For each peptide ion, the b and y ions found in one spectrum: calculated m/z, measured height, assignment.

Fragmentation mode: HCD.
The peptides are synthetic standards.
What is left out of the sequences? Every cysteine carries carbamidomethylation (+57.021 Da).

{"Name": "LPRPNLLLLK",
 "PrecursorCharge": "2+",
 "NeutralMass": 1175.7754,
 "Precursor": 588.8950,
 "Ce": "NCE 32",
 "m_z": [147.11,260.20,346.22,373.28,402.76,459.30,532.35,578.34,691.42,804.51,917.59,1030.68],
 "I": [57,50,13,15,30,15,14,7,39,61,100,42],
 "label": ["y1","y2","b6++","y3","b7++","b8++","y9++","b5","b6","b7","b8","b9"]}

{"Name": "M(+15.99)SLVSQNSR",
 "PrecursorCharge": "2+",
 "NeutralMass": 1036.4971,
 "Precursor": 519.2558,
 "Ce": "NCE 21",
 "m_z": [175.12,235.07,262.15,345.68,348.16,376.19,402.22,447.23,504.25,534.26,591.28,662.32,690.35,776.36,803.44,863.39,890.47],
 "I": [2,46,4,1,48,8,3,35,14,4,100,1,78,1,29,1,8],
 "label": ["y1","b2","y2","y6++","b3","y3","y7++","b4","y4","b5","y5","b6","y6","b7","y7","b8","y8"]}

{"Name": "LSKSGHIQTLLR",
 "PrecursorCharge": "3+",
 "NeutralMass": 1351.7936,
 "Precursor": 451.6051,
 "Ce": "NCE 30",
 "m_z": [175.12,201.12,288.20,305.67,372.24,401.29,440.77,469.28,502.33,512.80,576.85,610.33,620.36,630.39,743.48,880.54,937.56,1024.59],
 "I": [20,13,8,6,2,10,19,11,38,65,55,29,100,57,35,5,10,18],
 "label": ["y1","b2","y2","b6++","y6++","y3","y7++","y8++","y4","y9++","y10++","b6","y11++","y5","y6","y7","y8","y9"]}